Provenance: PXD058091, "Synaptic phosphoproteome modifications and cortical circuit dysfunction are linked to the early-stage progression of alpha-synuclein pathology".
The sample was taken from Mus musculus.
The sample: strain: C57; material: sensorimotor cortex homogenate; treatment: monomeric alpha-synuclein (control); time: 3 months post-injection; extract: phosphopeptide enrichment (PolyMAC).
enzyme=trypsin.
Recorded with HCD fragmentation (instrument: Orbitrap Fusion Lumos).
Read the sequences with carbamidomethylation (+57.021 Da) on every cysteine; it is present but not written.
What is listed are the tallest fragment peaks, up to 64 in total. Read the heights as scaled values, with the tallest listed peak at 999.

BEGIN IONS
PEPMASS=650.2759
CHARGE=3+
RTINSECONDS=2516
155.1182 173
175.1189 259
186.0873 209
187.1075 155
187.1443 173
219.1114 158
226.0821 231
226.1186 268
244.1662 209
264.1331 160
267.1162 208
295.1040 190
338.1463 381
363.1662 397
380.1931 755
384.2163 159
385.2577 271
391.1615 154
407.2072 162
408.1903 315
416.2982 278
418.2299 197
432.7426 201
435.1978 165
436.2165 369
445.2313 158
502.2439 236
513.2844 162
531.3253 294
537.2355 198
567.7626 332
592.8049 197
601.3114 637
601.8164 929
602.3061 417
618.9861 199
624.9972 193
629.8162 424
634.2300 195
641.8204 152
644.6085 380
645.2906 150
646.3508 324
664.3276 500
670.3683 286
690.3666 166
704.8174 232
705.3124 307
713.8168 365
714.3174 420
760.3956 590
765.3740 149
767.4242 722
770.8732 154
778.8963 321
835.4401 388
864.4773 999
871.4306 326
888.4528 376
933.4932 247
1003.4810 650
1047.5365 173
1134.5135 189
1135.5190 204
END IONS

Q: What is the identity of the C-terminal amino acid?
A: Lysine, K.

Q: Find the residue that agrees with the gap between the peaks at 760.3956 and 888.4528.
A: Gap 128.0572: glutamine (Q), residue mass 128.0586.

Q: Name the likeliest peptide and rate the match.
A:
  QNS[Phospho]LEYMDQNDDRLK | 98%

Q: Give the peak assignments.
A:
| m/z | ion |
|---|---|
| 1003.48 | y8 |
| 760.40 | y6 |
| 714.32 | y11^2 isotope |
| 888.45 | y7 |
| 436.22 | y7-NH3^2 |
| 713.82 | y11^2 |
| 567.76 | y9^2 |
| 871.43 | y7-NH3 |
| 646.35 | y5 |
| 531.33 | y4 |
| 416.30 | y3 |
| 502.24 | y8^2 |
| 704.82 | y11-H2O^2 |
| 226.08 | b2-NH3 |
| 1135.52 | y9 isotope |
| 537.24 | int(LEYM) |
| 1134.51 | y9 |

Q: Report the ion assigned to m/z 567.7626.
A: The annotation at m/z 567.7626 is y9^2, which stands for the last 9 residues (MDQNDDRLK), charge 2+.

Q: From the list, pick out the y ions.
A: y3, y4, y5, y6, y7, y8, y9 and y11.

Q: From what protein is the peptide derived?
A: Hepatic and glial cell adhesion molecule (Hepacam, Q640R3), residues 278 to 292.

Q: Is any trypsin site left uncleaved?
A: The count is 1, after R13.